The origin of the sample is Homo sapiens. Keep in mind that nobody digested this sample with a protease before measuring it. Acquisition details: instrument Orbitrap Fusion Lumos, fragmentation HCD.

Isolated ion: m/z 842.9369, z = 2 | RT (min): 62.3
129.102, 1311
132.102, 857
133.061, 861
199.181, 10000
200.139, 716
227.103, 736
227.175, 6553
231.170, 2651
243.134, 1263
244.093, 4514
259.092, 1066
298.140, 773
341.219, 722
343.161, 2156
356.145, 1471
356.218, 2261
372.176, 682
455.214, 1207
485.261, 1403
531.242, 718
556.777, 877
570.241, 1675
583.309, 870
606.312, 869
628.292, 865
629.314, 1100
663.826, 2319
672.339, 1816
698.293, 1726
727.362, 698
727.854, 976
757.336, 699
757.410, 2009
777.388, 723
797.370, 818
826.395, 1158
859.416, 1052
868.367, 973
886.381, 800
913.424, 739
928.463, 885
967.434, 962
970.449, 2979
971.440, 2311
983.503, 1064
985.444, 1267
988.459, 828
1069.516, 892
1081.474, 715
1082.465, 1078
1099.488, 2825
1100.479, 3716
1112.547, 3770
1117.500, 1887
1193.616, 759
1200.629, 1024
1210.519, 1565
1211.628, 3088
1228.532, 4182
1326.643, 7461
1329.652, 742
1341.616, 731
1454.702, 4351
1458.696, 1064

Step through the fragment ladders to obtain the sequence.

At charge 2+, a precursor m/z of 842.9369 gives a neutral mass of 1683.859 Da.

y ions read from the C-terminal end; the starting point is water plus a proton (19.018):
y1 132.102: +113.084 = L/I
y2 231.170: +99.068 = V
y? 928.463: +697.293 = unidentified residues
y? 1329.652: +401.189 = unidentified residues
y? 1458.696: +129.044 = E
From the end of the y ladder to the whole peptide (MH+): 226.17 = a mass that would fit L/I + L/I

The b series is read from the N-terminus and starts from a proton (1.007):
b2 227.175: +226.168 = a mass that would fit L/I + L/I
b3 356.218: +129.043 = E
b4 485.261: +129.043 = E
b6 629.314: +144.053 = a gap, perhaps G + S
b7 757.410: +128.096 = K
b9 983.503: +226.093 = a gap, perhaps E + P
b10 1112.547: +129.044 = E
b12 1326.643: +214.096 = a gap, perhaps D + V
b13 1454.702: +128.059 = Q
Whole peptide (MH+, less water) minus the last b ion: 212.15 = a gap, perhaps L/I + V

Combined: (226.168 Da)EE(144.053 Da)K(226.093 Da)E(214.096 Da)QVL. These steps give only the mass of each gap. I and L are not distinguished.

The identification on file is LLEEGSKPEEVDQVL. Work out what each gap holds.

- LL: calculated 226.168, observed 226.168
- GS: calculated 144.053, observed 144.053
- PE: calculated 226.095, observed 226.093
- VD: calculated 214.095, observed 214.096
Total: 1683.857 Da calculated, 1683.859 Da from the precursor.

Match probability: 99%
Peak assignments:
ion	m/z
y1+	132.102
y2+	231.170
y8+	928.463
y12+	1329.652
y13+	1458.696
b2+	227.175
b3+	356.218
b4+	485.261
b6+	629.314
b7+	757.410
b9+	983.503
b10+	1112.547
b10++	556.777
b11++	606.312
b12+	1326.643
b12++	663.826
b13+	1454.702
b13++	727.854
b14++	777.388
y3-H2O+	341.219
b11-H2O+	1193.616
a2+	199.181
internal-PE	227.103
internal-LE	243.134
internal-DQ	244.093
internal-EE	259.092
internal-VDQ	343.161
internal-PEE	356.145
internal-LEE	372.176
internal-PEEV	455.214
internal-PEEVD	570.241